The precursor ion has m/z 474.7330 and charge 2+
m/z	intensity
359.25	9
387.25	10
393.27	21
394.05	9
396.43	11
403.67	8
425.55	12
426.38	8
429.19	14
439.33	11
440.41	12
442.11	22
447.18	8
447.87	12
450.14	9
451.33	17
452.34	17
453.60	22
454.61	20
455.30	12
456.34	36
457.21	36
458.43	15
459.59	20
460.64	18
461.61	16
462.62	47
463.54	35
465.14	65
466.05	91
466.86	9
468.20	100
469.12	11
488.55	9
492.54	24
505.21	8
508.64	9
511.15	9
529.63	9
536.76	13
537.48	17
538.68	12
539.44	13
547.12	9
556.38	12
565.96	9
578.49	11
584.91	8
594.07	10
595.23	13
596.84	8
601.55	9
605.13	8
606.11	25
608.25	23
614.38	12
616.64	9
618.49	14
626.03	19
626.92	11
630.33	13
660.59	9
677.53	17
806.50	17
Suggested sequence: AAENAVMSR 0.98
PTMs: none
Precursor mass error: +2.1 ppm
Intensity explained: 15%
Bond coverage: 3 of 8
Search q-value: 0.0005
Stretches of unproven order: N4-V6, M7-R9
Fragment annotation: 466.05 (parent-H2O++) | 393.27 (y(3)+) | 806.50 (y(7)+) | 677.53 (y(6)+) | 556.38 (b(6)+) | 439.33 (b(5)-H2O+ or y(8)++) | 403.67 (y(7)++)

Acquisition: Organism of origin: Selaginella moellendorffii. Sample conditions: run type: fraction series; material: green tissue; extract: native protein extract, size exclusion chromatography; fraction: SEC fraction 23. Proteolysis was carried out with trypsin. The mass spectrometer was Orbitrap Fusion Lumos. Low-resolution MS/MS; allow 0.5 m/z on fragment masses.